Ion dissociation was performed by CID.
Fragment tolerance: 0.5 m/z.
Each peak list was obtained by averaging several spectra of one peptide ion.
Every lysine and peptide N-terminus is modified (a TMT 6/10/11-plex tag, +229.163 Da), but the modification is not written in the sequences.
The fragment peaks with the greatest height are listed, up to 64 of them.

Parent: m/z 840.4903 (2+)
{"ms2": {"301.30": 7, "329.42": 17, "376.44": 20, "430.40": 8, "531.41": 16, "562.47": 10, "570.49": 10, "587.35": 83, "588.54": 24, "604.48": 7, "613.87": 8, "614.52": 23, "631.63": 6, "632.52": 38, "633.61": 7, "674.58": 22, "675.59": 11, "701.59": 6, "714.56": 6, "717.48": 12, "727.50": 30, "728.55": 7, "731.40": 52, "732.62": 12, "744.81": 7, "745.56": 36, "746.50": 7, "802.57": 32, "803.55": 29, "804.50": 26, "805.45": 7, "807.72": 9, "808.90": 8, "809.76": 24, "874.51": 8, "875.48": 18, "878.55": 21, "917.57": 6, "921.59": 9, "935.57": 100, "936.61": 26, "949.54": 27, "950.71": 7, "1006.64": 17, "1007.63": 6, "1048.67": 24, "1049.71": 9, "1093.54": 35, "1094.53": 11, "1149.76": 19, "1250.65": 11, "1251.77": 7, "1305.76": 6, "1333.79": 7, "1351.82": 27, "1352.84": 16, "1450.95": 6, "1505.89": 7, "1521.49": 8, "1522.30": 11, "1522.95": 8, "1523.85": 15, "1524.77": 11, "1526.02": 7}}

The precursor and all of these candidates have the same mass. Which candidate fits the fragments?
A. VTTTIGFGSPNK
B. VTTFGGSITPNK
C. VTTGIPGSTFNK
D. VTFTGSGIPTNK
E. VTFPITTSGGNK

A
Looking at matched b and y ions, we get 19 for A, 9 for B, 9 for C, 5 for D and 8 for E.

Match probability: 99%
Peak identities:
* 935.57 = y7+
* 587.35 = y3+
* 731.40 = y5+
* 632.52 = b4+
* 745.56 = b5+
* 1093.54 = b9+
* 802.57 = b6+
* 727.50 = b5-H2O+
* 1351.82 = y11+
* 949.54 = b7+
* 936.61 = y7+ M+1
* 588.54 = y3+ M+1
* 1048.67 = y8+
* 614.52 = b4-H2O+
* 674.58 = y4+
* 878.55 = y6+
* 376.44 = y1+
* 1149.76 = y9+
* 329.42 = b1+
* 1006.64 = b8+
* 531.41 = b3+
* 1352.84 = y11+ M+1
* 717.48 = a5+
* 1250.65 = y10+
* 675.59 = y4+ M+1
* 1094.53 = b9+ M+1
* 570.49 = y3-NH3+
* 921.59 = a7+
* 1049.71 = y8+ M+1
* 430.40 = b2+
* 604.48 = a4+
* 950.71 = b7+ M+1
* 633.61 = b4+ M+1
* 1333.79 = y11-H2O+
* 301.30 = a1+
* 1251.77 = y10+ M+1
* 746.50 = b5+ M+1
* 1007.63 = b8+ M+1
* 917.57 = y7-H2O+
* 714.56 = y5-NH3+